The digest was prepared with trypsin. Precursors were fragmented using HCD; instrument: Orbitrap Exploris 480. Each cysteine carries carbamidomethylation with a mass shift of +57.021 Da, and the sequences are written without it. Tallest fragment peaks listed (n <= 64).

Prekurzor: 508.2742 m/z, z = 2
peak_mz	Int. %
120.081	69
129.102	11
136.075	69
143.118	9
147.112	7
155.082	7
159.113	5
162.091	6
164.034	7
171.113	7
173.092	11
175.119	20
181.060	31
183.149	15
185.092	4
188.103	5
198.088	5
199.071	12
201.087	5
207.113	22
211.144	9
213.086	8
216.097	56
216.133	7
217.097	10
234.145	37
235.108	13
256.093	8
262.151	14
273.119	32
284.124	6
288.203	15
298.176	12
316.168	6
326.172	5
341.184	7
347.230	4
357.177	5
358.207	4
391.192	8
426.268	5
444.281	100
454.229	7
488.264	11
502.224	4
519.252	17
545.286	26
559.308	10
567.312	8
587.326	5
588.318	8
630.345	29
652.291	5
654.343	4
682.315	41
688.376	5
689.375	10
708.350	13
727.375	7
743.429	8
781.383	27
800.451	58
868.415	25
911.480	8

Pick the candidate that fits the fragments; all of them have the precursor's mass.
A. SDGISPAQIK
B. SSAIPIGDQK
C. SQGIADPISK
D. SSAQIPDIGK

SQGIADPISK (C). Matched ions (b and y): 1 for A, 1 for B, 10 for C and 1 for D.

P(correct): 0.99
Labelled peaks: 147.112 is y1+, 234.145 is y2+, 347.230 is y3+, 444.281 is y4+, 559.308 is y5+, 630.345 is y6+, 743.429 is y7+, 800.451 is y8+, 216.097 is b2+, 273.119 is b3+, 129.102 is y1-H2O+, 216.133 is y2-H2O+, 426.268 is y4-H2O+, 911.480 is y9-NH3+, 198.088 is b2-H2O+, 199.071 is b2-NH3+, 256.093 is b3-NH3+, 652.291 is b7-NH3+, 188.103 is a2+, 284.124 is internal ADP, 298.176 is internal PIS, 326.172 is internal DPI, 357.177 is internal GIAD